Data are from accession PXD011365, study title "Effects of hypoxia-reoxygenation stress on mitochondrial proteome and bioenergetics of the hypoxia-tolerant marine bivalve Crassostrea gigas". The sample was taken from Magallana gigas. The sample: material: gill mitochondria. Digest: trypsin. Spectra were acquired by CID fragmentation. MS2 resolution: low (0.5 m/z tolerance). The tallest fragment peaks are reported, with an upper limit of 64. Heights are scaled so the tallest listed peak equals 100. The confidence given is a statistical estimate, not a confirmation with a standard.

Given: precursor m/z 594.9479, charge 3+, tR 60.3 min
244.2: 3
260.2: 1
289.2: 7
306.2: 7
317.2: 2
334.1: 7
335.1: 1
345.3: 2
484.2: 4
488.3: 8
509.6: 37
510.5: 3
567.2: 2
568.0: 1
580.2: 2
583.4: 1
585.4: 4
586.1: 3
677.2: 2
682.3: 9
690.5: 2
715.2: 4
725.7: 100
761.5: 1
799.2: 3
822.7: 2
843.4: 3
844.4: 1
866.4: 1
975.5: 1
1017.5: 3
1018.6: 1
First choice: WFPGYSYGFDRYPK
Match confidence: 90%
Other candidates: none found
PTMs: none
Mass error: +0.9 ppm
Bonds covered: 4 of 13
Neutral mass: 1781.822 Da
Ions assigned: 244.2 is y(2); 306.2 is a(2); 334.1 is b(2); 484.2 is y(12)+++; 488.3 is b(4); 725.7 is y(12)++; 799.2 is y(13)++